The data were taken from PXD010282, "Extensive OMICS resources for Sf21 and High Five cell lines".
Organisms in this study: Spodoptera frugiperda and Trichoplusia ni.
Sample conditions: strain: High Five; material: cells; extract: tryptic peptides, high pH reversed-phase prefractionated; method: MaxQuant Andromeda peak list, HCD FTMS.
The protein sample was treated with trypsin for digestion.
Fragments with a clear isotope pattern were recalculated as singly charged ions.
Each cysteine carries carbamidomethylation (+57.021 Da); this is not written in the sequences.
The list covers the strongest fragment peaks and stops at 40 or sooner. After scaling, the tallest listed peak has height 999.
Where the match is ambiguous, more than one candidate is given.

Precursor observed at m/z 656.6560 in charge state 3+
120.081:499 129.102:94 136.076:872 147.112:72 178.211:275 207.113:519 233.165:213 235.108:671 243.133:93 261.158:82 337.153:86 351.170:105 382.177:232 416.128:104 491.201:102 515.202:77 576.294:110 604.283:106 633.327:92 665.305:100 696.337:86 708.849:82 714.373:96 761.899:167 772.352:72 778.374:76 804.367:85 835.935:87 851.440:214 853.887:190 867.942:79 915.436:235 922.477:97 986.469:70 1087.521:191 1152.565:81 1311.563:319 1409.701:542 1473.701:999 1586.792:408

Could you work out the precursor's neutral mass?
By the relation M = (m/z − 1.00728) × 3, M is 1966.946 Da.

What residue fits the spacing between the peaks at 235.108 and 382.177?
The gap amounts to 147.069; the matching residue is phenylalanine (F) at residue mass 147.068.

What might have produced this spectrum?
YAFLGSLETAHLNAEGM[+15.9949]K
Posterior probability: 99%

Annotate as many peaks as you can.
y14 at 1473.701 | immonium Y at 136.076 | b2 at 235.108 | y14-CH4SO at 1409.701 | a2 at 207.113 | immonium F at 120.081 | y15 at 1586.792 | y8 at 915.436 | b3 at 382.177 | y8-CH4SO at 851.440 | internal FL-CO at 233.165 | y10 at 1087.521 | y3 at 351.170 | y9-CH4SO at 922.477 | y1-H2O at 129.102 | internal LE at 243.133 | internal FL at 261.158 | y13²⁺ at 708.849 | y11-CH4SO at 1152.565 | y7 at 778.374 | y1 at 147.112 | y9 at 986.469

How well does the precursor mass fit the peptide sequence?
+0.2 ppm, based on a calculated m/z of 656.6559.

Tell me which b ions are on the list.
b2 and b3.

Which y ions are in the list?
y1, y3, y7, y8, y9, y10, y13, y14 and y15.

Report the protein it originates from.
SFRICE_013297 (SFRICE_013297, A0A2H1VHV1, Spodoptera frugiperda), residues 232 to 249 (shared; other genes: 2).